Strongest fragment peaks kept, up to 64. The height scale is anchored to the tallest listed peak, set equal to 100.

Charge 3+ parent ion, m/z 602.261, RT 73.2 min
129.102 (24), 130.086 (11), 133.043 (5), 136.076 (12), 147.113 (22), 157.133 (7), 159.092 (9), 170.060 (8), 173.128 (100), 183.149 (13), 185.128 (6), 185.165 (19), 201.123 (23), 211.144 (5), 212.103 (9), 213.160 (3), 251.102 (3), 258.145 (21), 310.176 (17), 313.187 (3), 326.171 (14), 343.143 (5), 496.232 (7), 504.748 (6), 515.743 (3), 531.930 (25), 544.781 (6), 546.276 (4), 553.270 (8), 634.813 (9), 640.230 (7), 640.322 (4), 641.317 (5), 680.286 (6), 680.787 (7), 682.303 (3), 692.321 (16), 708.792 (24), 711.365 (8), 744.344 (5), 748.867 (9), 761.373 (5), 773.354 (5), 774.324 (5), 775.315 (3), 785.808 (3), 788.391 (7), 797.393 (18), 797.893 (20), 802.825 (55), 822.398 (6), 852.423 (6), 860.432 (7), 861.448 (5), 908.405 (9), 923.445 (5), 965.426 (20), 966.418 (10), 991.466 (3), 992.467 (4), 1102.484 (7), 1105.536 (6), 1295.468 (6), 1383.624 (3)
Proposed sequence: SLGMGPC[Carbamidomethyl]HGPEENEYK [very strong, 99%]
Formula: C75H113N21O27S2
Calculated monoisotopic mass: 1803.7556 Da
Share of listed intensity explained: 53%
Protein: Mitochondrial antiviral-signaling protein (MAVS, Q7Z434)
Protein positions: 446-461
Taxon: Homo sapiens
Order not shown by the fragments: S1-L2, P6-C7, P10-E11, N13-E14
Peak identities: 129.102 y(1)-H2O, 130.086 y(1)-NH3, 133.043 imm(C(cam)), 136.076 imm(Y), 147.113 y(1), 173.128 a(2), 201.123 b(2), 258.145 b(3), 310.176 y(2), 343.143 GMGP internal, 553.270 y(4), 680.286 y(11)++, 680.787 y(11)++ isotope, 682.303 y(5), 708.792 y(12)++, 774.324 y(13)++, 802.825 y(14)++, 908.405 y(7), 965.426 y(8), 1102.484 y(9)

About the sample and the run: Sampled organism(s): Homo sapiens. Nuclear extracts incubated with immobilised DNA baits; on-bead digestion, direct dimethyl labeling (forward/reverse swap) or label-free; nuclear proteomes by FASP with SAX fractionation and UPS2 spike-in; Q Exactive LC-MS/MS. Sample details: material: peripheral blood mononuclear cell nuclear extract; treatment: none (nuclear proteome); extract: nuclear extract, FASP digest; method: label-free, SAX fractionation; fraction: SAX pH 8. Method used for fragmentation: HCD.